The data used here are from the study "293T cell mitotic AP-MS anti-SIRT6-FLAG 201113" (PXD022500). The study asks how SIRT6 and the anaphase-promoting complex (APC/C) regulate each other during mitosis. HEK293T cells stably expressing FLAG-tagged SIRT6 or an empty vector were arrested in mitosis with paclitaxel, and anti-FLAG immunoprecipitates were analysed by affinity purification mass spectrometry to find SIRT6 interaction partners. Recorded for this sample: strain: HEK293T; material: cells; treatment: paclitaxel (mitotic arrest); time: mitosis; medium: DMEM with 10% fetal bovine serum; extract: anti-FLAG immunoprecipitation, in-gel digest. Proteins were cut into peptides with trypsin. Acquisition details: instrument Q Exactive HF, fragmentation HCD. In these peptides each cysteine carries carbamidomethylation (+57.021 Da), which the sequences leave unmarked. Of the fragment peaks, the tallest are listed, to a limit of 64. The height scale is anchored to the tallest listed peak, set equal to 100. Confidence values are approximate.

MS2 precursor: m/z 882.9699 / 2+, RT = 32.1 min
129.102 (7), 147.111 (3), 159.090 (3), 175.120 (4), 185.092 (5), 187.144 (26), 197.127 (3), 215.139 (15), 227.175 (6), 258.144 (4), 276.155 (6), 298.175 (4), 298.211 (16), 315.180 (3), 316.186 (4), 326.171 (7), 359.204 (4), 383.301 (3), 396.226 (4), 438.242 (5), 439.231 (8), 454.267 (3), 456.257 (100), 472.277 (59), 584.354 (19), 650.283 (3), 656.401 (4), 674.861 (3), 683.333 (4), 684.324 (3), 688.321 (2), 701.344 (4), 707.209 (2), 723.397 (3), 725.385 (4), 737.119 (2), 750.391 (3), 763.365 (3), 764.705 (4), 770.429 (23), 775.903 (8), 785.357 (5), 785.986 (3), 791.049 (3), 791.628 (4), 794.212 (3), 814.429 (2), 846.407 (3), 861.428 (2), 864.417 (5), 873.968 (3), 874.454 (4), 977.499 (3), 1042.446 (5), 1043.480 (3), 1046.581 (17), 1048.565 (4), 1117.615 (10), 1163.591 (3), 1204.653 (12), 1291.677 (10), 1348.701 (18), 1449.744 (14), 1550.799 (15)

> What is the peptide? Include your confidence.
1. TLTTGSSAYLWKPPSR	0.99

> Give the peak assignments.
175.12  y1
359.20  y3
456.26  y4
584.35  y5
770.43  y6
1046.58  y8
1117.62  y9
1204.65  y10
1291.68  y11
1348.70  y12
674.86  y12^2
1449.74  y13
725.39  y13^2
1550.80  y14
775.90  y14^2
215.14  b2
316.19  b3
438.24  y4-H2O
439.23  y4-NH3
197.13  b2-H2O
298.18  b3-H2O
701.34  b8-H2O
864.42  b9-H2O
977.50  b10-H2O
1163.59  b11-H2O
187.14  a2
873.97  p-H2O^2
874.45  p-NH3^2
185.09  internal PS
315.18  internal WK
159.09  imm. W